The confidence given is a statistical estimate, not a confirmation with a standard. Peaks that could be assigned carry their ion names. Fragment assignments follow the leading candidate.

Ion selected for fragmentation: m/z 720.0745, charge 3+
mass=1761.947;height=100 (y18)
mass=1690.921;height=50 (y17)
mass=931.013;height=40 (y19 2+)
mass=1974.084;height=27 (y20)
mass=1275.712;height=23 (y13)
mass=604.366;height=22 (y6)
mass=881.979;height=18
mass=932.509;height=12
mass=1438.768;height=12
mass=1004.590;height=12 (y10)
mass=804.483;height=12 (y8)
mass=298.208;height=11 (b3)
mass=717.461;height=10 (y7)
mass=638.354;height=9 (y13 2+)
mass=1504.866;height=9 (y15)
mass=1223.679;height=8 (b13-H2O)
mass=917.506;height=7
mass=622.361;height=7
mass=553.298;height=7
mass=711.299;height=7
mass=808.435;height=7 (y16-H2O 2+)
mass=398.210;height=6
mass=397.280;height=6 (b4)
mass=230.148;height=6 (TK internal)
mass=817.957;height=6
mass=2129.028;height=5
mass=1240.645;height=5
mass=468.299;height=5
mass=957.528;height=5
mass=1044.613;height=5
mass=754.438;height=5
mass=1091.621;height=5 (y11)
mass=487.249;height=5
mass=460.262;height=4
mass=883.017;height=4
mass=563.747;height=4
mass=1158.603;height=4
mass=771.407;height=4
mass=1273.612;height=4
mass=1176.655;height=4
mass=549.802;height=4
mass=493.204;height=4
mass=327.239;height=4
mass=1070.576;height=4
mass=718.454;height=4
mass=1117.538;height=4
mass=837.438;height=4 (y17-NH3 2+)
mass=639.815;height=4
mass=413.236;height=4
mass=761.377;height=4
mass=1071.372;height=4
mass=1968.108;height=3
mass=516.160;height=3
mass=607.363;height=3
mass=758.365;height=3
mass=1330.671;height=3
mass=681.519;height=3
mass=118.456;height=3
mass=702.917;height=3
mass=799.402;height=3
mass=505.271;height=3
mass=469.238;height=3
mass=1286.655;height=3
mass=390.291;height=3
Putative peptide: ALLVAGETKPSSSLSIGSIISK, secure
Calculated monoisotopic mass: 2157.2256 Da; Mass error: -11.1 ppm; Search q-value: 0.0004; Protein: Envoplakin (EVPL, Q92817); Location: 1777-1798; Taxon: Homo sapiens; Measured neutral mass: 2157.202 Da; Order not fixed by the main ion series: A1-L2, G6-E7, T8-K9, P10-S11, S13-L14, G17-K22

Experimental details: The specimen is from Homo sapiens. Recorded for this sample: material: esophageal biopsy. For digestion, trypsin was used. The instrument in this experiment was timsTOF Pro 2.